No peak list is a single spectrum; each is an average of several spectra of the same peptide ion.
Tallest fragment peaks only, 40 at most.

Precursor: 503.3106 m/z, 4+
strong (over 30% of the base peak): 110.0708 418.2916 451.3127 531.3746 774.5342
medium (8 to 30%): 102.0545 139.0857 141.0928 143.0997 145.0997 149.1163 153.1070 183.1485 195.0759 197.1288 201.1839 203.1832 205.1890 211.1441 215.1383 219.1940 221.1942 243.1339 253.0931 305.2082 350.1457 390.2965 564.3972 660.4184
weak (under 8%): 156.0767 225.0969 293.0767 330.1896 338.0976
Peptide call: [iTRAQ8plex]-ILEINPDHPIIK[iTRAQ8plex]
Estimated probability: 99%
Next best: -
Chemical formula: C79[13C]14H156N22[15N]2O24 | Monoisotopic mass: 2009.2135 Da | Matched intensity: 68% | Backbone bonds with an ion: 6 of 11 | Protein: Heat shock protein 90-5, chloroplastic (HSP90-5, Q9SIF2) | Position in protein: 674-685
Matched peaks: 102.05 Imm-E, 110.07 Imm-H, 183.15 internal PI-CO, 211.14 internal PI, 215.14 internal LE-CO, 225.10 internal DH-CO, 243.13 internal LE, 253.09 internal DH, 305.21 intact tag, 350.15 internal PDH, 390.30 a_1, 418.29 b_1, 451.31 y_1, 531.37 b_2, 564.40 y_2, 660.42 b_3, 774.53 y_4

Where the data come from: The sample comes from Arabidopsis thaliana. Fragmentation type: HCD.